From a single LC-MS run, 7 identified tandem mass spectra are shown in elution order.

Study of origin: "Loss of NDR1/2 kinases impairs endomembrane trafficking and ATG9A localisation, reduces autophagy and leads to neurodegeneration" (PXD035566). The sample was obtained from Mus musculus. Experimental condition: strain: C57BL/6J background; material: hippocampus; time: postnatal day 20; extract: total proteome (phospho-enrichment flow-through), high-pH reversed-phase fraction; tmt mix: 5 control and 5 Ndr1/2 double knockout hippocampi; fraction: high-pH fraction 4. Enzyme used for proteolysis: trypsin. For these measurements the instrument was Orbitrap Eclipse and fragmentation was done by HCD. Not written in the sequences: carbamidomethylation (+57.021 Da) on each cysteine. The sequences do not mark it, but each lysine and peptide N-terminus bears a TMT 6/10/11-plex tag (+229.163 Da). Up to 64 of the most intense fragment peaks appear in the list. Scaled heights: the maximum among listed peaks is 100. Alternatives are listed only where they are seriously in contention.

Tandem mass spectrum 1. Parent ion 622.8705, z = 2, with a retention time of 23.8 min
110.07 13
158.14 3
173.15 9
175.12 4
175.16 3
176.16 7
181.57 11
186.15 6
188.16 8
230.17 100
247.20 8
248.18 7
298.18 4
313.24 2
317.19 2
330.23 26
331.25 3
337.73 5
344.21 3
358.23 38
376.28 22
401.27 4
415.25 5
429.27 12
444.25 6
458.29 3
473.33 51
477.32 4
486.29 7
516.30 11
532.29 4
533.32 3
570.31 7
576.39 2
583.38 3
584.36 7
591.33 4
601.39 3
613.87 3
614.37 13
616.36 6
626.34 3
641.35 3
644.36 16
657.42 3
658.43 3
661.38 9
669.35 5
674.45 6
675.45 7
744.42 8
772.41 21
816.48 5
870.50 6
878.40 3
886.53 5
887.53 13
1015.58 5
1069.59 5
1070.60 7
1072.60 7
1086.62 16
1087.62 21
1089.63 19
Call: QASQQPK (high, 99%)
Modified residues: only the fixed ones
Elemental formula: C48[13C]8H95N13[15N]2O16
Mass error: -2.1 ppm
Protein's organism: Mus musculus
Measured neutral mass: 1243.726 Da
Peak labels:
tag ion 230.17
y2 473.33
b1 358.23
a1 330.23
y1 376.28
b5 772.41
b4 644.36
b2 429.27
b3 516.30
a5 744.42
y3-NH3 584.36
a4 616.36
y5 816.48
a2 401.27
b4-H2O 626.34
y3 601.39
y3-H2O 583.38
p-H2O²⁺ 613.87

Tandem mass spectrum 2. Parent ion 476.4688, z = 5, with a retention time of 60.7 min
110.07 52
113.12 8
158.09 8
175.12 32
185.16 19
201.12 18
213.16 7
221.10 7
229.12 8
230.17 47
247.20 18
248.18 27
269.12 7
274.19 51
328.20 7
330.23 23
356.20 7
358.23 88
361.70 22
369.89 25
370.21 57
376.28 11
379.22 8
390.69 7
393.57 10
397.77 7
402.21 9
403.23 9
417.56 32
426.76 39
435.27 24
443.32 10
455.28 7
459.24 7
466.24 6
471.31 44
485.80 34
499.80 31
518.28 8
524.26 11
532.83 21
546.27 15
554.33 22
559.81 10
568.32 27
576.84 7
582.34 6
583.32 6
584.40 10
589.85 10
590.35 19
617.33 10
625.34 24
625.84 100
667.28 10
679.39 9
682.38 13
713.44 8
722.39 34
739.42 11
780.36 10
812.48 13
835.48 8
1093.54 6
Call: QILEREHDLVLPM[+15.9949]REVR (high, 99%)
Modified residues: oxidation on M13
Elemental formula: C100[13C]4H177N30[15N]O30S
Mass error: -1.1 ppm
Protein's organism: Mus musculus
Measured neutral mass: 2377.308 Da
Peak labels:
b8²⁺ 625.84
b1 358.23
y6-CH4SO²⁺ 370.21
immonium H 110.07
y2 274.19
tag ion 230.17
b2 471.31
b5-NH3²⁺ 426.76
y1 175.12
b8³⁺ 417.56
b6²⁺ 499.80
b7²⁺ 568.32
b5²⁺ 435.27
a1 330.23
int. LV-CO 185.16
int. DL-CO 201.12
b9²⁺ 682.38
y6-CH4SO 739.42
b8-NH3²⁺ 617.33
b7-NH3²⁺ 559.81
b3 584.40
a2 443.32
y6²⁺ 402.21
y3 403.23
int. DL 229.12
y1-NH3 158.09
b4 713.44
b7³⁺ 379.22
int. LV 213.16

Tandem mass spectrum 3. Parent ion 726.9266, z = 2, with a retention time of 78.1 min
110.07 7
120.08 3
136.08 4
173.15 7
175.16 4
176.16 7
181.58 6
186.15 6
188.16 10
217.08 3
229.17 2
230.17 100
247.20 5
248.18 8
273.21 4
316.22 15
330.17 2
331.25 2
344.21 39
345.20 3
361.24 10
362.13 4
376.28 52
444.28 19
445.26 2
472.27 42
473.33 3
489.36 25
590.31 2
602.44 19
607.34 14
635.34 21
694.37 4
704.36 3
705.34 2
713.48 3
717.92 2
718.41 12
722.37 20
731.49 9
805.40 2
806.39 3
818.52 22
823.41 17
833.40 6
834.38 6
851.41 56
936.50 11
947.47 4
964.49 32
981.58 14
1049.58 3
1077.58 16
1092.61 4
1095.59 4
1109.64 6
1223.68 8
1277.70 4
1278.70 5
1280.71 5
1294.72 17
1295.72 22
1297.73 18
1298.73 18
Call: NQYSELLK (high, 99%)
Modified residues: only the fixed ones
Elemental formula: C60[13C]8H111N13[15N]2O19
Mass error: -0.2 ppm
Protein's organism: Mus musculus
Measured neutral mass: 1451.839 Da
Peak labels:
tag ion 230.17
b5 851.41
y1 376.28
b2 472.27
b1 344.21
b6 964.49
y2 489.36
y5 818.52
b3 635.34
b4 722.37
a2 444.28
y3 602.44
a5 823.41
b7 1077.58
a1 316.22
y6 981.58
a3 607.34
p-NH3²⁺ 718.41
a6 936.50
y4 731.49
b5-NH3 834.38
b5-H2O 833.40
y7 1109.64
a4 694.37
y7-NH3 1092.61
immonium Y 136.08
b6-NH3 947.47
int. SE 217.08
b4-H2O 704.36
a7 1049.58
y4-H2O 713.48
b4-NH3 705.34
int. SEL 330.17
p-H2O²⁺ 717.92

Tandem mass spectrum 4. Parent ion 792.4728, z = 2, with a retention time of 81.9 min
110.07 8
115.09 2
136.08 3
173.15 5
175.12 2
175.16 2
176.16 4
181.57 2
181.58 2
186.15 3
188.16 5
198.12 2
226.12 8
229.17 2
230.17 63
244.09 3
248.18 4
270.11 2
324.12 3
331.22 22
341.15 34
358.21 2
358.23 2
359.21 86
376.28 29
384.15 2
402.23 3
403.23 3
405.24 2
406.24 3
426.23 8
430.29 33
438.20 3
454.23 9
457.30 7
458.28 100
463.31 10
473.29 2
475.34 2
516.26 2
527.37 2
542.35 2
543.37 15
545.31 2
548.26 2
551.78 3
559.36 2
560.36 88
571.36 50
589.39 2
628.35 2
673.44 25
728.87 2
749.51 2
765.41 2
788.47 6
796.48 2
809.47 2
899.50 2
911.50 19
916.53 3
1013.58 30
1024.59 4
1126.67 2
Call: EVIPQDIPSK (high, 99%)
Modified residues: only the fixed ones
Elemental formula: C66[13C]8H124N14[15N]2O21
Mass error: -1.6 ppm
Protein's organism: Mus musculus
Measured neutral mass: 1582.931 Da
Peak labels:
b2 458.28
y3 560.36
b1 359.21
tag ion 230.17
b3 571.36
int. PQD 341.15
a2 430.29
y7 1013.58
y1 376.28
y4 673.44
a1 331.22
b6 911.50
a3 543.37
y2 463.31
int. IPQD 454.23
int. PQ 226.12
y5 788.47
b7 1024.59
int. QD 244.09
y6 916.53
b5 796.48
y3-H2O 542.35
y8 1126.67
y6-NH3 899.50
int. PQ-CO 198.12

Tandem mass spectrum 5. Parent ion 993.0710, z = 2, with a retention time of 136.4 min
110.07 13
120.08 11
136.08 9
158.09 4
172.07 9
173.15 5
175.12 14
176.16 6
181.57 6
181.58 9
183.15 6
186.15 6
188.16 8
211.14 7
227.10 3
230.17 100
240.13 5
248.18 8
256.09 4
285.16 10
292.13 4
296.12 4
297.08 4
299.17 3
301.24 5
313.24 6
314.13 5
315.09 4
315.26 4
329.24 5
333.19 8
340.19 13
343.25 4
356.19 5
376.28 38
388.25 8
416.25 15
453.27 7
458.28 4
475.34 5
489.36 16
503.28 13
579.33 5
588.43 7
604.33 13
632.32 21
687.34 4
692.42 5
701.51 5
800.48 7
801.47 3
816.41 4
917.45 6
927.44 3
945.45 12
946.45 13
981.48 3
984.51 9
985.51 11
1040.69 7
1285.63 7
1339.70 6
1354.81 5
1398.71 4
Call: WSEPSEPLELVIK (high, 99%)
Modified residues: only the fixed ones
Elemental formula: C87[13C]8H151N17[15N]2O26
Mass error: -0.6 ppm
Protein's organism: Mus musculus
Measured neutral mass: 1984.127 Da
Peak labels:
tag ion 230.17
y1 376.28
b3 632.32
y2 489.36
b1 416.25
a3 604.33
int. EPL 340.19
b2 503.28
b6 M+1 946.45
b6 945.45
a1 388.25
y7 1040.69
int. PLEL 453.27
y3 588.43
a6 917.45
int. SEP 314.13
y4 701.51
int. SEP-H2O 296.12
b5 816.41
b6-H2O 927.44

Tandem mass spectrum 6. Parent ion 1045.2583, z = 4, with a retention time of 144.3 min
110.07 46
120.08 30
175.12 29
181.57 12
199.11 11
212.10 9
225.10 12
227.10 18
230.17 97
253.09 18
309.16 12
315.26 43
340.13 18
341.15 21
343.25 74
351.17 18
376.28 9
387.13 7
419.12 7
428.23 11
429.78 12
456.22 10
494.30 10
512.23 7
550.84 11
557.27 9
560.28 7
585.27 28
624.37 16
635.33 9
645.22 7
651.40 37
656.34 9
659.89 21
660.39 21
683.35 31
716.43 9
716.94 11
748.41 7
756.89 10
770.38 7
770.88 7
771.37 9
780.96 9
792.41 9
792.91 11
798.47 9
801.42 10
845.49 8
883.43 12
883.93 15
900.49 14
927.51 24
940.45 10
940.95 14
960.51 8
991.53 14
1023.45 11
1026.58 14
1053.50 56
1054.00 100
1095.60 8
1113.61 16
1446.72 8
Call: IPPNFEVSHDFAINFDPENPECEEISGVIASYRR (fairly high, 90%)
Modified residues: only the fixed ones
Elemental formula: C183[13C]4H278N47[15N]O59S
Mass error: -0.3 ppm
Protein's organism: Mus musculus
Measured neutral mass: 4177.004 Da
Peak labels:
y18²⁺ M+1 1054.00
tag ion 230.17
b1 343.25
y18²⁺ 1053.50
immonium H 110.07
a1 315.26
b4 651.40
b10²⁺ 683.35
immonium F 120.08
y1 175.12
int. PPNFE 585.27
b6 927.51
int. PEN 341.15
int. PE 227.10
int. HD 253.09
int. SHD 340.13
b8 1113.61
y15²⁺ M+1 883.93
y16²⁺ M+1 940.95
b7 1026.58
y9-NH3 991.53
int. SH 225.10
y15²⁺ 883.43
int. PPN 309.16
b12²⁺ M+1 792.91
int. PE-CO 199.11
y16²⁺ 940.45
b11²⁺ 756.89
int. PPNF 456.22
b5 798.47
int. PN 212.10
b12²⁺ 792.41
y5-NH3 635.33
b8-H2O 1095.60
int. PEC 387.13
y6-NH3 748.41
y13²⁺ M+1 770.88
int. PECEE 645.22
y13²⁺ 770.38
int. ECE 419.12

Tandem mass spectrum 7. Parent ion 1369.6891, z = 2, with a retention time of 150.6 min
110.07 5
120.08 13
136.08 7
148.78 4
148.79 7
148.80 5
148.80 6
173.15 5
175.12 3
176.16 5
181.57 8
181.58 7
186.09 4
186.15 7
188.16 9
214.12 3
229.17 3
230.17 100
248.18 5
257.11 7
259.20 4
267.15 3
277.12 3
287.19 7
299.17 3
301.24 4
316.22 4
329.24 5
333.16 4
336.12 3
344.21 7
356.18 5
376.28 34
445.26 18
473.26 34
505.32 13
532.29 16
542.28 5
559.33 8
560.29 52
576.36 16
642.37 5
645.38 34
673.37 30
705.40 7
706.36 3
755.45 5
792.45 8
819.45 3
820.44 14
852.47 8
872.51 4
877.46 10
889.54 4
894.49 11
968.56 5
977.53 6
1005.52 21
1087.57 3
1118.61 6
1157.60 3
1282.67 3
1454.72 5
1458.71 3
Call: GGESIFGQLYGDQASFFEAEK (high, 99%)
Modified residues: only the fixed ones
Elemental formula: C119[13C]8H186N26[15N]2O39
Mass error: -0.2 ppm
Protein's organism: Mus musculus
Measured neutral mass: 2737.364 Da
Peak labels:
tag ion 230.17
b4 560.29
y1 376.28
a5 645.38
b3 473.26
b5 673.37
b8 1005.52
a3 445.26
a4 532.29
y3 576.36
b6 820.44
immonium F 120.08
y2 505.32
b7 877.46
a6 792.45
y3-NH3 559.33
y5 852.47
y4 705.40
b2 344.21
b1 287.19
immonium Y 136.08
a8 977.53
b9 1118.61
b4-H2O 542.28
a2 316.22
a1 259.20
int. FGQ 333.16
int. GQ 186.09
int. GQL 299.17
int. YGD 336.12
int. FE 277.12
y8 1157.60